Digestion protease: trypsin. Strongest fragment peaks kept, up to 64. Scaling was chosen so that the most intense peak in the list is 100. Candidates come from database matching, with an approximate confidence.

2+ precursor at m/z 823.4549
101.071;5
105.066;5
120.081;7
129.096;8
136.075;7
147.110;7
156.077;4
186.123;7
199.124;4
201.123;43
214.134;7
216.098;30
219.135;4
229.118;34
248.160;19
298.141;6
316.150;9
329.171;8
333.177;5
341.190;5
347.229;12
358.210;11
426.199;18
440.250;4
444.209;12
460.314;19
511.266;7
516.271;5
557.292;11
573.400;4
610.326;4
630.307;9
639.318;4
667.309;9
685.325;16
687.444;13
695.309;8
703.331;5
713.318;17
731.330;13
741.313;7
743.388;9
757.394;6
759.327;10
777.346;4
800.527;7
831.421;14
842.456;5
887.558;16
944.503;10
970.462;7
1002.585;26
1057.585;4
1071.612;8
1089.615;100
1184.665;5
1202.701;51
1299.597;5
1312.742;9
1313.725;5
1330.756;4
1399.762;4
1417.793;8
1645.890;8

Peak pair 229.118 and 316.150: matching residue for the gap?
They sit 87.032 apart, and that matches serine (S) (residue mass 87.032).

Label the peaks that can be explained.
[(101.071, "Q immonium"), (201.123, "a2"), (216.098, "int SQ"), (229.118, "b2"), (248.160, "y2"), (298.141, "b3-H2O"), (316.150, "b3"), (347.229, "y3"), (426.199, "b4-H2O"), (444.209, "b4"), (460.314, "y4"), (557.292, "b5"), (573.400, "y5"), (687.444, "y6"), (800.527, "y7"), (887.558, "y8"), (1002.585, "y9"), (1071.612, "y10-H2O"), (1089.615, "y10"), (1202.701, "y11"), (1312.742, "y12-H2O"), (1313.725, "y12-NH3"), (1330.756, "y12"), (1417.793, "y13")]

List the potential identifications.
DLSQLSDSINILVTK (0.99)

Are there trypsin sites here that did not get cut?
No missed sites.

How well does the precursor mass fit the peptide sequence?
The expected m/z is 823.4540, making the error +1.1 ppm.

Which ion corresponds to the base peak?
The peak at m/z 1089.615 comes from y10, that is, the last 10 residues (SDSINILVTK), charge 1+.